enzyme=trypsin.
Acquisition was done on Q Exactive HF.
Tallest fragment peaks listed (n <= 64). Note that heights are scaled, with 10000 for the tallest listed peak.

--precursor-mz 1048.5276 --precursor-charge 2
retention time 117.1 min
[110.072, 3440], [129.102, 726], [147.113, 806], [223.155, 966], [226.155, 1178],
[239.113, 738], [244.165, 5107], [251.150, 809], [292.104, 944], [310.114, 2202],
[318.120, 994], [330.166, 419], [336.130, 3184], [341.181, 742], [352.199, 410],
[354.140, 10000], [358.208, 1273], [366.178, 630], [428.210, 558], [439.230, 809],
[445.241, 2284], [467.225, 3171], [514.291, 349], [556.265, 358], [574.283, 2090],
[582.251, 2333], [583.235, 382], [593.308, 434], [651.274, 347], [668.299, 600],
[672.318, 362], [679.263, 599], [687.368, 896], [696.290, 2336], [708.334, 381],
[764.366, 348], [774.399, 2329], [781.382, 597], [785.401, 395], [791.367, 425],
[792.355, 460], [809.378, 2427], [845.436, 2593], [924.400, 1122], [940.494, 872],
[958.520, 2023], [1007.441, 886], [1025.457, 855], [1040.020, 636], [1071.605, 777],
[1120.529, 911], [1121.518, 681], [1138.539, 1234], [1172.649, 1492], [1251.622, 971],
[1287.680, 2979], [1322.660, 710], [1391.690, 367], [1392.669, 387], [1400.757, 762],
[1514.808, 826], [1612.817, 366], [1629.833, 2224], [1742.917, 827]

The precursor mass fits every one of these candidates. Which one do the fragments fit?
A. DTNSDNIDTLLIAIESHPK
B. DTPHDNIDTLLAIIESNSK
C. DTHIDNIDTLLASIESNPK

The answer is C, DTHIDNIDTLLASIESNPK.

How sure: 99%
Peak labels: b3 = 354.140; y2 = 244.165; Imm-H = 110.072; b3-18 = 336.130; b4 = 467.225; y12 = 1287.680; y8 = 845.436; b7 = 809.378; b6 = 696.290; b5 = 582.251; y7 = 774.399; y4 = 445.241; y15 = 1629.833; y5 = 574.283; y9 = 958.520; y11 = 1172.649; y3 = 358.208; b10 = 1138.539; y2-18 = 226.155; b8 = 924.400; b11 = 1251.622; internal HI-28 = 223.155; b10-18 = 1120.529; y6 = 687.368; b9-18 = 1007.441; y17^2 = 940.494; b9 = 1025.457; y16 = 1742.917; y14 = 1514.808; a4 = 439.230; internal HI = 251.150; y1 = 147.113; y10 = 1071.605; y13 = 1400.757; y3-17 = 341.181; internal TH = 239.113; y1-18 = 129.102; b12 = 1322.660; b10-17 = 1121.518; precursor-17^2 = 1040.020; internal HID = 366.178; a6 = 668.299; b6-17 = 679.263; a7 = 781.382; y4-17 = 428.210; b7-17 = 792.355; b7-18 = 791.367; internal IDT = 330.166; internal THI = 352.199; b13-17 = 1392.669; b13-18 = 1391.690; y15-17 = 1612.817